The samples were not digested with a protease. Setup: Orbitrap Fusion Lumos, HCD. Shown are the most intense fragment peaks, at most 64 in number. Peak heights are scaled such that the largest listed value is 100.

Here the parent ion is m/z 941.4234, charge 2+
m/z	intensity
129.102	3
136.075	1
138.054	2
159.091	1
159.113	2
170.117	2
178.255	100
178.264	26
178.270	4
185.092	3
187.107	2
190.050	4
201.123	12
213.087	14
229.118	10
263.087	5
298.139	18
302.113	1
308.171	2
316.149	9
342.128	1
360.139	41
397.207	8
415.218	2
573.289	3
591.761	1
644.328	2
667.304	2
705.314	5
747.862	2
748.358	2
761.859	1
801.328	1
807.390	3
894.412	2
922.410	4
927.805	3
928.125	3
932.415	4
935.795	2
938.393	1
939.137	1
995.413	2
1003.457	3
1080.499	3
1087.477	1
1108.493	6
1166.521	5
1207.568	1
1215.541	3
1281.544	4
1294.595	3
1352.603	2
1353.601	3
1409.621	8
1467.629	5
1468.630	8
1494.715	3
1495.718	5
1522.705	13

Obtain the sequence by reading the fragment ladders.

A neutral mass of 1880.832 Da follows from the precursor at m/z 941.4234 with charge 2+.

y ions read from the C-terminal end; the starting point is water plus a proton (19.018):
y2 263.087: +244.069 = a gap that may be D + E, or M(+15.99) + P (this step gives no order)
y3 360.139: +97.052 = P
y? 667.304: +307.165 = a gap, not read here
y? 932.415: +265.111 = a gap that may be H + Q (this step gives no order)
y? 1003.457: +71.042 = A
y? 1166.521: +163.064 = Y
y? 1281.544: +115.023 = D
y? 1467.629: +186.085 = W
Remaining mass between the last y ion and MH+: 414.21 = a gap, not read here

b series, N-terminal end first, starting from the mass of a proton (1.007):
b2 229.118: +228.111 = a gap that may be D + L/I, or E + V, or M + P (this step gives no order)
b3 316.149: +87.031 = S
b4 415.218: +99.069 = V
b? 1087.477: +672.259 = a gap, not read here
b? 1215.541: +128.064 = Q
b? 1352.603: +137.062 = H
b? 1409.621: +57.018 = G
b? 1522.705: +113.084 = L/I
Mass difference, last b ion to MH+ minus H2O: 341.12 = a gap, not read here

The complement of y 932.415 lies 137.05 from b 1087.477: H

So far the sequence reads <gap 228.111>SVWDYAHQHGLP<gap 244.069>, with masses in place of the unread parts. I and L are not distinguished.

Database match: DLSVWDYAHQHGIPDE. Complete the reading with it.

228.111 = DL (calculated 228.111)
244.069 = DE (calculated 244.070)
The peptide's calculated mass is 1880.833 Da.

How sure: very high, 99%
Annotation:
136.075  Imm-Y
159.091  Imm-W
159.113  internal SV-CO
185.092  internal PD-CO
187.107  internal SV
201.123  a(2)
213.087  internal PD
229.118  b(2)
263.087  y(2)
298.139  b(3)-H2O
302.113  internal WD
308.171  internal HGI
316.149  b(3)
342.128  y(3)-H2O
360.139  y(3)
397.207  b(4)-H2O
415.218  b(4)
667.304  y(6)
705.314  b(12)²⁺
761.859  b(13)²⁺
932.415  y(8)
1003.457  y(9)
1087.477  b(9)
1166.521  y(10)
1215.541  b(10)
1281.544  y(11)
1352.603  b(11)
1353.601  b(11) M+1
1409.621  b(12)
1467.629  y(12)
1468.630  y(12) M+1
1494.715  a(13)
1495.718  a(13) M+1
1522.705  b(13)